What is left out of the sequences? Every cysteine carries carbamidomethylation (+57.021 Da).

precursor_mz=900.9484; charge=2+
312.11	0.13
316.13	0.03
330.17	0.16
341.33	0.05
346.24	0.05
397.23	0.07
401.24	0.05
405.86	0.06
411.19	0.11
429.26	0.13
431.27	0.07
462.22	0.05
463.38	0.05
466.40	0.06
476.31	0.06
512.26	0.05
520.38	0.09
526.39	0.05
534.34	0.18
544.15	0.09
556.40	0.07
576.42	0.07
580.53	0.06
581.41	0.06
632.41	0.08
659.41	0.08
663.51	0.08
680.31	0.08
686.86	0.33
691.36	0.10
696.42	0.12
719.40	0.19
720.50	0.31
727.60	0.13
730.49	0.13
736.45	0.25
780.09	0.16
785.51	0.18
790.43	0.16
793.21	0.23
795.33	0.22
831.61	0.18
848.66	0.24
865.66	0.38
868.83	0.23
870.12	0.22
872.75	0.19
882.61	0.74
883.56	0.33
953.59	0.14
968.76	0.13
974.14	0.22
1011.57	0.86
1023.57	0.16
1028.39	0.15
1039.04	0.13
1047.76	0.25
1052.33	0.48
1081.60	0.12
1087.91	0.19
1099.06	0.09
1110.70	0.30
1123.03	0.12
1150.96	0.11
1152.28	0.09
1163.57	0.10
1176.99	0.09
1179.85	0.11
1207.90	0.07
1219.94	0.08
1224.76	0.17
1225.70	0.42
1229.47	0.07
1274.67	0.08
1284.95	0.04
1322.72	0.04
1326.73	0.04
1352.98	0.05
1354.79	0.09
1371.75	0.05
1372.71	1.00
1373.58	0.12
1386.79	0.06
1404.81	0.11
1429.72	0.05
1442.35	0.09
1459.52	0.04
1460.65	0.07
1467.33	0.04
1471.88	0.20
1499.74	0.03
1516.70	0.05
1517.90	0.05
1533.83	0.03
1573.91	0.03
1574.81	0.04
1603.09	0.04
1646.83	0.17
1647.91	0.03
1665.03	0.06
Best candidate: DTLVFDVYQGEHLEK(+8) (prob. 0.99)
Chemical formula: C75[13C]6H121N17[15N]2O27
Theoretical neutral mass: 1799.8821 Da
Error: +0.1 ppm
Intensity explained: 42%
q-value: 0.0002
Ion assignments:
ion	m/z
y11	1372.71
y8	1011.57
y10	1225.70
y11(2+)	686.86
y6	720.50
y9	1110.70
y12(2+)	736.45
y7	848.66
y13(2+)	793.21
y12	1471.88
y4	534.34
b14	1646.83
b3	330.17
b7	790.43
b8	953.59
y12-H2O(2+)	727.60
b4	429.26
b9	1081.60
y11 iso1	1373.58
b12	1404.81
b6	691.36
y11-H2O	1354.79
y3	397.23
b5	576.42
b12-H2O	1386.79
a4	401.24
b13	1517.90
b14 iso1	1647.91
b13-H2O	1499.74

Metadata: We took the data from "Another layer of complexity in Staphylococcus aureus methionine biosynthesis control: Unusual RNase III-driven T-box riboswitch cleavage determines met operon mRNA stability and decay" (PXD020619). Source organism: Staphylococcus aureus subsp. aureus str. Newman. Sample conditions: strain: Newman; material: cells; medium: chemically defined medium without methionine; treatment: methionine addition after methionine deprivation; dose: 10 mM methionine. The enzyme used for digestion was trypsin. The fragment scans are low resolution (about ±0.5 m/z).